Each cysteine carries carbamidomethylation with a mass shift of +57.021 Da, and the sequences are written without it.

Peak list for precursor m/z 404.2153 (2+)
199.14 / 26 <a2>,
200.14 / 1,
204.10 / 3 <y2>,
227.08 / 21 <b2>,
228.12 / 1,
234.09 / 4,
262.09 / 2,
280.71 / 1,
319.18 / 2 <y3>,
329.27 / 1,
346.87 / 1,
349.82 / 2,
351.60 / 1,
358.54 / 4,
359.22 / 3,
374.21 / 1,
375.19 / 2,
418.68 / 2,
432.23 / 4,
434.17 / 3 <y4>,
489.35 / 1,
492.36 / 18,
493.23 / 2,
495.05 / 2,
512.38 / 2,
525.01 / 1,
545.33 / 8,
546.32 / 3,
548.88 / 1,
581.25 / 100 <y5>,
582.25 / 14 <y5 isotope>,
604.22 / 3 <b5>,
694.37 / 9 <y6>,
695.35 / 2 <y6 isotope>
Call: ILFDDGK, very high, 99%
Backbone bonds with an ion: 5 of 6 | Protein match: Pyruvate kinase (pyk, Q601E7) | Measured neutral mass: 806.416 Da

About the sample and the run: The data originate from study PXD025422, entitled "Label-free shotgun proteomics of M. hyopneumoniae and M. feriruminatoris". The study's record names Mesomycoplasma hyopneumoniae 232 and Mycoplasma feriruminatoris. Sample conditions: strain: 232; material: cells; medium: Hayflick medium without glucose with 0.5% sodium pyruvate; time: 48 h growth. The digest was prepared with trypsin. For these measurements the instrument was LTQ Orbitrap Velos and fragmentation was done by CID. Fragment masses are of low resolution, good to about 0.5 m/z.